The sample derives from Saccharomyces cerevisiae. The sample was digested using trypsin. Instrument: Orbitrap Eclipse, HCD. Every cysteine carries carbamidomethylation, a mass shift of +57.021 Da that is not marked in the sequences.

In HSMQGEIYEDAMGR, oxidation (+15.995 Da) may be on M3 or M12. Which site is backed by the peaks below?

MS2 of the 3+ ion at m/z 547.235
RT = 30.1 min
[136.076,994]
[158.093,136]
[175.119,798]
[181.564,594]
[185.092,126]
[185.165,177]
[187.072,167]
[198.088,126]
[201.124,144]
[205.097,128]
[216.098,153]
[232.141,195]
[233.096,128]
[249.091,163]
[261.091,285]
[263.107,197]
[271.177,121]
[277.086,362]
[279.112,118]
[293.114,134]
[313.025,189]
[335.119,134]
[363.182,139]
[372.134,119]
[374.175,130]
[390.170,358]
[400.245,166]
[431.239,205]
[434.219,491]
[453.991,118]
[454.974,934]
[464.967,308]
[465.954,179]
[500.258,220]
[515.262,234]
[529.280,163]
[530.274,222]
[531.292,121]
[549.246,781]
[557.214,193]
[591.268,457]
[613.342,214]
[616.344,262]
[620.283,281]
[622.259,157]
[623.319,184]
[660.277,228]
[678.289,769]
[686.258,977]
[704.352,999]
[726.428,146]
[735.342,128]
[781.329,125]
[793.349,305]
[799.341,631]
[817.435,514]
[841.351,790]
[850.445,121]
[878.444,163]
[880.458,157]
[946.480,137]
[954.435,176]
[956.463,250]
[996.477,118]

M3 accounts for y5 at 549.246, b6 at 686.258 and y7 at 841.351, which M12 cannot do. Result: site M3, HSM[Oxidation]QGEIYEDAMGR.

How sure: 99%
Peak annotations: 136.076 (imm(Y)), 686.258 (b6), 175.119 (y1), 841.351 (y7), 549.246 (y5), 678.289 (y6), 799.341 (b7), 434.219 (y4), 660.277 (y6-18), 232.141 (y2), 557.214 (b5), 954.435 (y8), 187.072 (int(GE)), 622.259 (b6-64), 363.182 (y3), 158.093 (y1-17), 293.114 (int(YE)), 335.119 (b6-17^2), 735.342 (b7-64), 781.329 (b7-18), 372.134 (b3), 279.112 (b5^2)